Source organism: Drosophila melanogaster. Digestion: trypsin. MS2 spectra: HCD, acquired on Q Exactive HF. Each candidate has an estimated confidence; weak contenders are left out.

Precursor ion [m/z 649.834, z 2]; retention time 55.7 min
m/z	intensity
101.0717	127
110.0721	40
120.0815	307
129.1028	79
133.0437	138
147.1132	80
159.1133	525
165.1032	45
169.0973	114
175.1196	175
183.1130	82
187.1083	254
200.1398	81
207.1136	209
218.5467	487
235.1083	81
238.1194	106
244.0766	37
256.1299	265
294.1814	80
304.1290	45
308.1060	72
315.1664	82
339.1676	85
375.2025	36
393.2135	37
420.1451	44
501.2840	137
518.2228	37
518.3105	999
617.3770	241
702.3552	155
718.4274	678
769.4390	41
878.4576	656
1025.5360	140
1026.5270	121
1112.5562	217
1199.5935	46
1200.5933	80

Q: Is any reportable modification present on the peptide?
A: The answer is yes: carbamidomethylation on C5.

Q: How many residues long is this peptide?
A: Residue count: 11.

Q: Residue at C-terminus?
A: The residue is arginine (R).

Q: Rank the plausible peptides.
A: VSSFC[Carbamidomethyl]TVPFVR (99%)

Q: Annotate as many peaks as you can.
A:
y_1 175.12
y_4 518.31
y_5 617.38
y_6 718.43
y_7 878.46
y_8 1025.54
y_9 1112.56
y_10 1199.59
b_2 187.11
y_4-NH3 501.28
b_2-H2O 169.10
b_3-H2O 256.13
a_2 159.11
int. SF-CO 207.11
int. SF 235.11
int. FC[Carbamidomethyl] 308.11
imm. F 120.08
imm. C(cam) 133.04

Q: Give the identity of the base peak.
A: The peak at m/z 518.3105 is y_4: the last 4 residues (PFVR), charge 1+.